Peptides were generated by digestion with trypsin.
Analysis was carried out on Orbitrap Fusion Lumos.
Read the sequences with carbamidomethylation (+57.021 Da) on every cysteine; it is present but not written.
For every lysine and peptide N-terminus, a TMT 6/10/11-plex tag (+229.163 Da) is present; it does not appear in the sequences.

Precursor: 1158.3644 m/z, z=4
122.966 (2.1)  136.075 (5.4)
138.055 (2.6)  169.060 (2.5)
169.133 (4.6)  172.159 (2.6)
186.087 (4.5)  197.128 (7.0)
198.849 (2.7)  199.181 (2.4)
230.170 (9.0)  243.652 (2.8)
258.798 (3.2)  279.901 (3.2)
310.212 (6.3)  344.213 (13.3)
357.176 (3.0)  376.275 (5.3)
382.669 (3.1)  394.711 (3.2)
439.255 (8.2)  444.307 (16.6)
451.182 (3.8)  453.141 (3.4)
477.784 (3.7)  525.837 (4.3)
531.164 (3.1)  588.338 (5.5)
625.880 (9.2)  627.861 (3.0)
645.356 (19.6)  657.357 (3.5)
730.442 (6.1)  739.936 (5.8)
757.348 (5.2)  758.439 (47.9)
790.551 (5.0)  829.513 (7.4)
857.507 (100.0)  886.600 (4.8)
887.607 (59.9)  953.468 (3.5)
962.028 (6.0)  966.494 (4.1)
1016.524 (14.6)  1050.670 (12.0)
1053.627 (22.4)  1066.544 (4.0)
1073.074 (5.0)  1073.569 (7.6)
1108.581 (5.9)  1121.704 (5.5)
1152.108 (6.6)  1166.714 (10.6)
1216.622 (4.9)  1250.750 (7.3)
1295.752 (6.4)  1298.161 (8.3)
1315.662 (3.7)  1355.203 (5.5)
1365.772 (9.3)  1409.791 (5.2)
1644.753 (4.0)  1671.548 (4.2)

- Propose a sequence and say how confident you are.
  NPFGLVPVLENSQGQLIYESAITCEYLDEAYPGKK (99%)

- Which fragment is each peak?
  b6 (857.507), y4 (887.607), b5 (758.439), b8 (1053.627), b4 (645.356), y4(2+) (444.307), y13(2+) (1016.524), b1 (344.213), y5 (1050.670), b9 (1166.714), y8 (1365.772), y7(2+) (625.880), cleaved tag (230.170), y18(2+) (1298.161), internal-PVLE (439.255), y14(2+) 13C (1073.569), a6 (829.513), y7 (1250.750), internal-VP (197.128), y16(2+) (1152.108), b10 (1295.752), internal-LVP (310.212), a5 (730.442), y15(2+) (1108.581), y9(2+) (739.936), b3 (588.338), y6 (1121.704), imm. Y (136.075), y1 (376.275), b11 (1409.791), y3 (790.551), y14(2+) (1073.074), y17(2+) (1216.622), internal-VP-CO (169.133), internal-QG (186.087), y5(2+) (525.837), internal-YESA (451.182), internal-CEY (453.141), internal-LEN (357.176)

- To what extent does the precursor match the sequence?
  The error is 0.0 ppm, given a calculated m/z of 1158.3644.

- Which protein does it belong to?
  Glutathione-dependent dehydroascorbate reductase (GSTO1, A0ABI7VZF3), residues 175 to 209.